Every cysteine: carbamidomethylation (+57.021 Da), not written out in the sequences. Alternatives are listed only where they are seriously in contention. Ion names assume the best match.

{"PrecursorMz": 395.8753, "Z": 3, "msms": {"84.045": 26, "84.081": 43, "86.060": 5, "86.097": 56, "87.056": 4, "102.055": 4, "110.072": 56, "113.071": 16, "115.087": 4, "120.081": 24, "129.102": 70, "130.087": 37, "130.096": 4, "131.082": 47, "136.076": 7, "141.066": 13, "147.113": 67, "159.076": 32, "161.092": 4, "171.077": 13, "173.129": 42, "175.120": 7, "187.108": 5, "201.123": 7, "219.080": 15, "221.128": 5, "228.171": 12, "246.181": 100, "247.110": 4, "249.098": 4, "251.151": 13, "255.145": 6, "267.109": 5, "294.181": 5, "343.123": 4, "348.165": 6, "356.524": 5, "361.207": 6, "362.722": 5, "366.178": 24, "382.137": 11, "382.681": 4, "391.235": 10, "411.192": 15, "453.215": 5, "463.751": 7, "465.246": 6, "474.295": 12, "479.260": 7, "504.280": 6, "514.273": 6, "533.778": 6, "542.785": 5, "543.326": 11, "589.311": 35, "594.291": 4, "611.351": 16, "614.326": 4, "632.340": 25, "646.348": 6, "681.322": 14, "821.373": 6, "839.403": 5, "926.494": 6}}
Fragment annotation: 147.113 is y1 +K; 246.181 is y2 +V; 361.207 is y3 +D; 474.295 is y4 +L; 611.351 is y5 +H; 362.722 is y6²⁺ +I; 926.494 is y8 +SD; 463.751 is y8²⁺; 514.273 is y9²⁺ +T; 542.785 is y10²⁺ +G; 159.076 is b2 +TG; 129.102 is y1-H2O; 130.087 is y1-NH3; 228.171 is y2-H2O; 533.778 is y10-H2O²⁺; 141.066 is b2-H2O; 131.082 is a2; 251.151 is internal IH; 366.178 is internal DIH; 465.246 is internal HLDV; 479.260 is internal DIHL; 84.081 is imm(K-NH3); 86.097 is imm(L/I); 110.072 is imm(H)
Sequence: TGTSDIHLDVK
ID confidence: 0.99
Mods: none | Precursor mass error: +0.3 ppm | Bonds covered: 9 of 10 | Measured neutral mass: 1184.604 Da | Residues whose order the peaks leave open: S4-D5

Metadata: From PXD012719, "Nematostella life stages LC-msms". Organism: Nematostella vectensis. The enzyme used for digestion was trypsin. Tandem mass spectra were obtained on Q Exactive. Where isotope peaks gave a fragment's charge, it was converted to its singly charged m/z.